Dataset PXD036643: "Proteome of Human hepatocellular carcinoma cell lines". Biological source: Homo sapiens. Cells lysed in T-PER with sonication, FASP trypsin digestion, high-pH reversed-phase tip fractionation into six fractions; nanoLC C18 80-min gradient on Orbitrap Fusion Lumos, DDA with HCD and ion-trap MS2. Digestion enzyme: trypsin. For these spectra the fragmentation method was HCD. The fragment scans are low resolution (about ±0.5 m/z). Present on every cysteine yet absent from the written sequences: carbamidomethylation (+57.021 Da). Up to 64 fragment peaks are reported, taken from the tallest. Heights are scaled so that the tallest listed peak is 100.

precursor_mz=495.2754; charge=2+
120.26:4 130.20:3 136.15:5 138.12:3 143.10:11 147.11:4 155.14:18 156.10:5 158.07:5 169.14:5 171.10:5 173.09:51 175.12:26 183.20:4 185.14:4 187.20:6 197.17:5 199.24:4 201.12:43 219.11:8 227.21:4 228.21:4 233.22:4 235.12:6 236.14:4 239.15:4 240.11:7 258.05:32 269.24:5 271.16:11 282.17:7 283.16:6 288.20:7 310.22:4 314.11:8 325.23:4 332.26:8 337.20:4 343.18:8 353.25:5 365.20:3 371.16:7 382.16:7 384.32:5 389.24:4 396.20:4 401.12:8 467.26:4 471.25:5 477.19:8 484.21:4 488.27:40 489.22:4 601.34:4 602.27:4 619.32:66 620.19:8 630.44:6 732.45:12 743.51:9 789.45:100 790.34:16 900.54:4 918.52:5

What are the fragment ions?
175.12,y1 +R
288.20,y2 +L
401.12,y3 +L
488.27,y4 +S
619.32,y5 +M
732.45,y6 +L
789.45,y7 +G
918.52,y8 +E
201.12,b2 +AE
258.05,b3 +G
371.16,b4 +L
158.07,y1-NH3
271.16,y2-NH3
384.32,y3-NH3
471.25,y4-NH3
601.34,y5-H2O
900.54,y8-H2O
240.11,b3-H2O
353.25,b4-H2O
484.21,b5-H2O
173.09,a2
343.18,a4
489.22,y4 M+1
620.19,y5 M+1
790.34,y7 M+1

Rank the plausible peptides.
AEGLMSLLR (prob. 99%)

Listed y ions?
y1, y2, y3, y4, y5, y6, y7 and y8.

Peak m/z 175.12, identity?
m/z 175.12: y1, the last residue (R), charge 1+.

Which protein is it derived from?
Cell division cycle protein 27 homolog (CDC27, P30260), residues 459 to 467.

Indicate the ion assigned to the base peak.
The signal at m/z 789.45 is annotated y7: the last 7 residues (GLMSLLR), charge 1+.